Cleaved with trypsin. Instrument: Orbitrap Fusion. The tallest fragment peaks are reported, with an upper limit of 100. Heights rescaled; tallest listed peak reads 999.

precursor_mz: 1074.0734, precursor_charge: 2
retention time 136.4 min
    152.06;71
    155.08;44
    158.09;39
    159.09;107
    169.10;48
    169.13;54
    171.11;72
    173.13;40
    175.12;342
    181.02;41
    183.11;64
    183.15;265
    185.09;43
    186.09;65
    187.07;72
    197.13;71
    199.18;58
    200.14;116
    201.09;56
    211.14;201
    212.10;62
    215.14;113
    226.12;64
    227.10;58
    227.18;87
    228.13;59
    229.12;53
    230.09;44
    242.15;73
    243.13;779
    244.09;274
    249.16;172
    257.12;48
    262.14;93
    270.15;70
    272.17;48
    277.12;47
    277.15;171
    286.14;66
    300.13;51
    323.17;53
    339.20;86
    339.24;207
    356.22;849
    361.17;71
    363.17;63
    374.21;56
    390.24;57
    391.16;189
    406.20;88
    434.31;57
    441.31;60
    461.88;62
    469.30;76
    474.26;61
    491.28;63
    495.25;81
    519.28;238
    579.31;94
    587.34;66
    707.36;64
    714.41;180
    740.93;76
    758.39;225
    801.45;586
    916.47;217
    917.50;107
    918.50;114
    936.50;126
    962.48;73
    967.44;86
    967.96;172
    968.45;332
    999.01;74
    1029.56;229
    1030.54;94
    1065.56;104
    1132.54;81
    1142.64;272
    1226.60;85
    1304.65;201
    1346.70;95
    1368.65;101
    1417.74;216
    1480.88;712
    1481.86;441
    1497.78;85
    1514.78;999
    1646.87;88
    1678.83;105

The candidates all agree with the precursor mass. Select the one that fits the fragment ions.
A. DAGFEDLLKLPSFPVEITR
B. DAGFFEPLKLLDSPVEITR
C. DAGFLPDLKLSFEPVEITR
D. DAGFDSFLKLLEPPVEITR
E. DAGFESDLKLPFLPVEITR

B: DAGFFEPLKLLDSPVEITR. Match counts for b and y ions: 7 for A, 12 for B, 7 for C, 6 for D and 6 for E.

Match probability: 99%
Fragment ions: 1480.88 -> y13; 801.45 -> y7; 175.12 -> y1; 244.09 -> b3; 1142.64 -> y10; 1029.56 -> y9; 916.47 -> y8; 339.24 -> int PLK; 391.16 -> b4; 714.41 -> y6; 936.50 -> b17 2+; 1065.56 -> prec-NH3 2+; 1346.70 -> b12; 187.07 -> b2; 363.17 -> a4; 158.09 -> y1-NH3